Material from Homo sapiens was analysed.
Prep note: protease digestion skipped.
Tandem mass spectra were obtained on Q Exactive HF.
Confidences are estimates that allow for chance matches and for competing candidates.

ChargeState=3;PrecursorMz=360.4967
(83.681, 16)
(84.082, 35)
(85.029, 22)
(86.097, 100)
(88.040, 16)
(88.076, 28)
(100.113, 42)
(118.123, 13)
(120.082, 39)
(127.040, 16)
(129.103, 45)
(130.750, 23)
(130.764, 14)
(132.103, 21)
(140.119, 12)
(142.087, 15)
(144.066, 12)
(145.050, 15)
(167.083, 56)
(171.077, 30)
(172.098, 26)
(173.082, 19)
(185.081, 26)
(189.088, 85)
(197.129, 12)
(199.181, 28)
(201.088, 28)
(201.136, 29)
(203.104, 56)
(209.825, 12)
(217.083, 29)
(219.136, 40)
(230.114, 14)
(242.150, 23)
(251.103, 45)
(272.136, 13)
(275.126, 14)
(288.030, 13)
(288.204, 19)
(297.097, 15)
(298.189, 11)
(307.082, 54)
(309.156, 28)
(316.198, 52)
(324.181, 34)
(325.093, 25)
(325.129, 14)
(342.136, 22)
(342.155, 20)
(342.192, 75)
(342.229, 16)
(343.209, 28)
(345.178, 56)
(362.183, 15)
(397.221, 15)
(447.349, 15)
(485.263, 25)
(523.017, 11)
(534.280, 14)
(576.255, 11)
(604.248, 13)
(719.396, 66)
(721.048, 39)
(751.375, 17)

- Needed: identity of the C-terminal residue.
  The residue is leucine or isoleucine (L/I).

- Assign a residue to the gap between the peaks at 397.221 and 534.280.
  The step is 137.059; histidine (H) has residue mass 137.059 and matches it.

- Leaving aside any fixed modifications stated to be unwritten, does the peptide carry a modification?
  No, none.

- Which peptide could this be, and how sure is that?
  1. SEAEEHHQL [0.98]

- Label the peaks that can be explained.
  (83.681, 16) ?
(84.082, 35) ?
(85.029, 22) ?
(86.097, 100) imm L/I
(88.040, 16) ?
(88.076, 28) ?
(100.113, 42) ?
(118.123, 13) ?
(120.082, 39) ?
(127.040, 16) ?
(129.103, 45) ?
(130.750, 23) ?
(130.764, 14) ?
(132.103, 21) y1
(140.119, 12) ?
(142.087, 15) ?
(144.066, 12) ?
(145.050, 15) ?
(167.083, 56) ?
(171.077, 30) ?
(172.098, 26) ?
(173.082, 19) ?
(185.081, 26) ?
(189.088, 85) a2
(197.129, 12) ?
(199.181, 28) ?
(201.088, 28) ?
(201.136, 29) ?
(203.104, 56) ?
(209.825, 12) ?
(217.083, 29) b2
(219.136, 40) ?
(230.114, 14) ?
(242.150, 23) y2-H2O
(251.103, 45) ?
(272.136, 13) ?
(275.126, 14) ?
(288.030, 13) ?
(288.204, 19) ?
(297.097, 15) ?
(298.189, 11) ?
(307.082, 54) ?
(309.156, 28) ?
(316.198, 52) ?
(324.181, 34) ?
(325.093, 25) ?
(325.129, 14) ?
(342.136, 22) b6²⁺
(342.155, 20) ?
(342.192, 75) ?
(342.229, 16) ?
(343.209, 28) ?
(345.178, 56) ?
(362.183, 15) ?
(397.221, 15) y3
(447.349, 15) ?
(485.263, 25) ?
(523.017, 11) ?
(534.280, 14) y4
(576.255, 11) ?
(604.248, 13) ?
(719.396, 66) ?
(721.048, 39) ?
(751.375, 17) ?

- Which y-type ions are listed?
  y1, y3 and y4.

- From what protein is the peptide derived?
  Dual specificity protein kinase CLK2 (CLK2, P49760), residues 444 to 452.

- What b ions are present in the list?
  b2 and b6.